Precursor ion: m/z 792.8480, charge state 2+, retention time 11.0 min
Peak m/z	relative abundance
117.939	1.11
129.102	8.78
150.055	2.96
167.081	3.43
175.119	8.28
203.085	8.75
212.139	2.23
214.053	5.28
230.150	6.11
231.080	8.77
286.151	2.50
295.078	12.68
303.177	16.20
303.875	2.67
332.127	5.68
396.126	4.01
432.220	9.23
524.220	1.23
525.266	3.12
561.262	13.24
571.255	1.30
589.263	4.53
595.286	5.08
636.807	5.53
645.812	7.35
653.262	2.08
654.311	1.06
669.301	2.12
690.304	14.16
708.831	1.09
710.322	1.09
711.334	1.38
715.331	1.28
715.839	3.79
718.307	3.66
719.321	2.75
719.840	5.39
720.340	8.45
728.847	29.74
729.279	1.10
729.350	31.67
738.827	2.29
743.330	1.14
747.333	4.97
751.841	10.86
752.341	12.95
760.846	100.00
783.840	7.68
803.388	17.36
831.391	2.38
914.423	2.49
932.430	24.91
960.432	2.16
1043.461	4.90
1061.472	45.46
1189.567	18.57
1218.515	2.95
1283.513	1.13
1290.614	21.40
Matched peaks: 760.846 prec-64^2+; 1061.472 y8; 932.430 y7; 1290.614 y10; 1189.567 y9; 803.388 y6; 303.177 y2; 690.304 y5; 561.262 y4; 295.078 b2; 432.220 y3; 231.080 b2-64; 175.119 y1; 783.840 prec-18^2+; 645.812 y10^2+; 230.150 internal TK; 332.127 b3-64; 636.807 y10-18^2+; 595.286 y9^2+; 1043.461 y8-18; 589.263 b5-64; 396.126 b3; 718.307 b6-64; 1218.515 b10-64; 286.151 y2-17; 914.423 y7-18; 831.391 b7-64; 212.139 internal TK-18; 960.432 b8-64; 653.262 b5; 524.220 b4; 710.322 y11-18^2+
Assignment: M(ox)M(ox)TKEELEEEQR, probability 0.99
Elemental formula: C62H105N17O27S2
Theoretical neutral mass: 1583.6807 Da
Matched intensity: 71%
Backbone bonds with an ion: 10 of 11
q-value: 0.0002
Source protein: Matrix-remodeling-associated protein 7 (MXRA7, P84157)
Taxon: Homo sapiens
Order not shown by the fragments: none

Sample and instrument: Organism: Homo sapiens. Sample conditions: material: right atrium biopsy; clinical group: mitral valve regurgitation; fraction: 6. Cleaved with trypsin. MS instrument: Q Exactive | fragmentation: HCD.